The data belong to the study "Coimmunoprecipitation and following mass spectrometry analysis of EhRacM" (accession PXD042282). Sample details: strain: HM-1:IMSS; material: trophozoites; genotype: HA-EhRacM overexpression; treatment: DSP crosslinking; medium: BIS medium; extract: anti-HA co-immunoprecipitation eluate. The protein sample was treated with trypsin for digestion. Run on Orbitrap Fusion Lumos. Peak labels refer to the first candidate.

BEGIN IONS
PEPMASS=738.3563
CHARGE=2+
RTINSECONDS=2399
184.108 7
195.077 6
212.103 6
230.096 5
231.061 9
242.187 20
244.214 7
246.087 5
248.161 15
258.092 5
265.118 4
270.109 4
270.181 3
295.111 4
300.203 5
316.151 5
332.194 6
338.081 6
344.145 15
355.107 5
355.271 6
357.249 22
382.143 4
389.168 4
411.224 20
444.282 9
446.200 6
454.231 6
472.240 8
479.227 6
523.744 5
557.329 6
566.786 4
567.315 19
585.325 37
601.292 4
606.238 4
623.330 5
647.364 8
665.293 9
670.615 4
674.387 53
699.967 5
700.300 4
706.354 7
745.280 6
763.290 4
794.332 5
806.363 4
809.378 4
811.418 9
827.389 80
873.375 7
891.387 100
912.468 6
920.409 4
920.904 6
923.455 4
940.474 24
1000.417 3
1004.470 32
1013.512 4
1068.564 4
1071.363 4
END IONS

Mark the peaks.
ion	m/z
y3	332.19
y4	479.23
y6	665.29
y7	794.33
y8	891.39
y8++	446.20
y9	1004.47
y10++	566.79
y11++	623.33
b2	231.06
b3	344.15
b4	472.24
b5	585.33
b7	811.42
y6-CH4SO	601.29
y8-CH4SO	827.39
y8-H2O	873.38
y9-CH4SO	940.47
y10-CH4SO	1068.56
b4-H2O	454.23
b5-H2O	567.32
a3	316.15
a5	557.33
prec-CH4SO++	706.35
int. LK	242.19
int. LKL	355.27

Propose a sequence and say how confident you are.
DDLKLPEGEM(+15.99)GQK (prob. 99%)

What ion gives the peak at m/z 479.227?
The peak at m/z 479.227 is assigned to y4, which represents the last 4 residues (MGQK), charge 1+.

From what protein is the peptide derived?
Eukaryotic translation initiation factor 5A (EHI_186480, C4LVN8), residues 113 to 125 (shared; other genes: 1).

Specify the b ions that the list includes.
b2, b3, b4, b5 and b7.

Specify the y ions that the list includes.
y3, y4, y6, y7, y8, y9, y10 and y11.